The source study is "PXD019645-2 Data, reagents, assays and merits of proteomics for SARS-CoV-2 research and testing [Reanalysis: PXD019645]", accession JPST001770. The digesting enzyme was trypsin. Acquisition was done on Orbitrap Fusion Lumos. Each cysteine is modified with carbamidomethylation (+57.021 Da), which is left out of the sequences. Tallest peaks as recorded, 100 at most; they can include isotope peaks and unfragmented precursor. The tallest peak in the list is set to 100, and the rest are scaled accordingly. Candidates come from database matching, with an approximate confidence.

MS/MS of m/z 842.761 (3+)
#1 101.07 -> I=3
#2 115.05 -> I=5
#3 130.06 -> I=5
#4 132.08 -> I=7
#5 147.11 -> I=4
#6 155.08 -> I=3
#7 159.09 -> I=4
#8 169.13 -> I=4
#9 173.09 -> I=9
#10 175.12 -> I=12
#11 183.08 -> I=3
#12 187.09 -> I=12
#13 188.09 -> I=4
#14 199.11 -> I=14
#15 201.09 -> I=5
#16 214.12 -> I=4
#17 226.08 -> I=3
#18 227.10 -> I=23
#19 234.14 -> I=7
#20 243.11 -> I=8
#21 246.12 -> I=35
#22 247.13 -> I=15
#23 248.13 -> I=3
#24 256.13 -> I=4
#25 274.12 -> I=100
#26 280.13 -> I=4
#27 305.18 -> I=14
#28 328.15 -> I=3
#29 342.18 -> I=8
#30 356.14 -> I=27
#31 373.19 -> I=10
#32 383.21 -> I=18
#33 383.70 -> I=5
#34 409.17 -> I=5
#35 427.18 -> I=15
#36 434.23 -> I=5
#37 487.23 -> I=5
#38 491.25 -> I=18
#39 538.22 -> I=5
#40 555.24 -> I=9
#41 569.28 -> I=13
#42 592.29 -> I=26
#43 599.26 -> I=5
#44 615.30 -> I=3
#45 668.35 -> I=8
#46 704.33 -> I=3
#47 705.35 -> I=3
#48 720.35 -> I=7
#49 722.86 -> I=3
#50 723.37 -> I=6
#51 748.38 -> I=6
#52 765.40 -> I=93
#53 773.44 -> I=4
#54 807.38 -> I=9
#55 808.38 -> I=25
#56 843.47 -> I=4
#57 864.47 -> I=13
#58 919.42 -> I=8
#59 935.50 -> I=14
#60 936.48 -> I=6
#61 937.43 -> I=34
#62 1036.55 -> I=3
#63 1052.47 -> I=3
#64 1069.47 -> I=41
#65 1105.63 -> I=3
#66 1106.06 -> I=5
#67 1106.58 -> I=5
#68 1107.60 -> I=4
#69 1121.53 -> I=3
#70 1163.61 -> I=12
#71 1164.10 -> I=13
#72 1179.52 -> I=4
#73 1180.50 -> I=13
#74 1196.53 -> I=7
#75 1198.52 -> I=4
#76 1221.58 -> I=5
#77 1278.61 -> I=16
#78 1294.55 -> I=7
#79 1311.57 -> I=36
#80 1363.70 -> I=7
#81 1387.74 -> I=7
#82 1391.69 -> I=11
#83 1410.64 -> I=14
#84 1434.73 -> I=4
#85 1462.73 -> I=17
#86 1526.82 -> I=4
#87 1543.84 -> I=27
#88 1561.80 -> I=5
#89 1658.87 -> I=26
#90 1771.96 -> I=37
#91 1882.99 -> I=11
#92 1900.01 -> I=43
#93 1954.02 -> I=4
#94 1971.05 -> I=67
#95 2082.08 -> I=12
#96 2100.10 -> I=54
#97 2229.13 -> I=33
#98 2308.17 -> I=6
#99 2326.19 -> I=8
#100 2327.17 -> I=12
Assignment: EAPEEAQLDRPGQGIAVPVGEAHR [very high]
Modifications: none; Chemical formula: C107H172N34O37; Calculated mass: 2525.2623 Da; Bonds covered: 15 of 23
Peak identities: {"101.07": "imm(Q)", "155.08": "internal PG", "173.09": "a2", "175.12": "y1", "183.08": "b2-H2O", "199.11": "internal PE-CO", "201.09": "b2", "227.10": "internal PE", "243.11": "internal GQG", "280.13": "b3-H2O", "356.14": "internal PEE", "409.17": "b4-H2O", "427.18": "b4", "538.22": "b5-H2O", "555.24": "internal PEEAQ", "569.28": "y5", "668.35": "y6", "748.38": "y7-NH3", "765.40": "y7", "864.47": "y8", "935.50": "y9", "1106.06": "y21-H2O++", "1121.53": "b10-H2O", "1387.74": "y14", "1526.82": "y15-NH3", "1543.84": "y15", "1658.87": "y16", "1771.96": "y17", "1882.99": "y18-NH3", "1900.01": "y18", "1954.02": "y19-NH3", "1971.05": "y19", "2082.08": "y20-H2O", "2100.10": "y20", "2229.13": "y21", "2308.17": "y22-H2O", "2326.19": "y22"}